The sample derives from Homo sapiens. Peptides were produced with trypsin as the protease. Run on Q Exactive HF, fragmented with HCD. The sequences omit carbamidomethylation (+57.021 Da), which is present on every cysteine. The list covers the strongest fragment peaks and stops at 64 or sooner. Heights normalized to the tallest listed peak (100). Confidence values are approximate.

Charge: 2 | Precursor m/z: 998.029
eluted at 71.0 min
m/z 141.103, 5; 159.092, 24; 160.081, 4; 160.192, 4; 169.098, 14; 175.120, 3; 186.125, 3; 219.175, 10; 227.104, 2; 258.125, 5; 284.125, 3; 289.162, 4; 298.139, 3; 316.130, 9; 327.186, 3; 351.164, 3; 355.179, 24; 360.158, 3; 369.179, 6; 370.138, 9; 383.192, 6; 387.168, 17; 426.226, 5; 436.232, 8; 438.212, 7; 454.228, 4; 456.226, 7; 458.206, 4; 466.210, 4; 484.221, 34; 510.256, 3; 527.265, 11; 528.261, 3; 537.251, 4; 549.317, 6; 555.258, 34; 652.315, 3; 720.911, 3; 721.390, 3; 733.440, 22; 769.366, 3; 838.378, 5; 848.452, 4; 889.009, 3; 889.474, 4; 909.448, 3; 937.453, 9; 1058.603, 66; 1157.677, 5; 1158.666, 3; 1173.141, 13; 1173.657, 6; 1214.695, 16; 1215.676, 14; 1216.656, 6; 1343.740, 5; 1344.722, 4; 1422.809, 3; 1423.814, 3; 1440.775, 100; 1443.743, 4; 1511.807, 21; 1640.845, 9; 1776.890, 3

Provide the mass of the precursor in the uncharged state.
With 1.00728 as the proton mass, (m/z − 1.00728) × 2 = 1994.043 Da.

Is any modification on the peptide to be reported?
None.

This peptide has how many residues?
19 residues long.

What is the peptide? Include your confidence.
PAWEAPEGVPIDAIIFGGR
Match probability: 99%
Next best: none

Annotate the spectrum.
  141.10 a2
  159.09 imm(W)
  169.10 b2
  175.12 y1
  227.10 PE internal
  258.13 AW internal
  284.13 PEG internal
  289.16 y3
  298.14 EAP internal
  316.13 WE internal
  327.19 a3
  355.18 b3
  383.19 PEGV internal
  387.17 AWE internal
  436.23 y4
  456.23 a4
  458.21 AWEA internal
  466.21 b4-H2O
  484.22 b4
  527.27 a5
  537.25 b5-H2O
  549.32 y5
  555.26 b5
  652.32 b6
  733.44 y7
  838.38 b8
  909.45 a9
  937.45 b9
  1058.60 y10
  1157.68 y11
  1214.70 y12
  1343.74 y13
  1440.78 y14

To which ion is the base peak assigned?
At m/z 1440.775 the ion is y14, which denotes the last 14 residues (PEGVPIDAIIFGGR), charge 1+.

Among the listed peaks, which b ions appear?
b2, b3, b4, b5, b6, b8 and b9.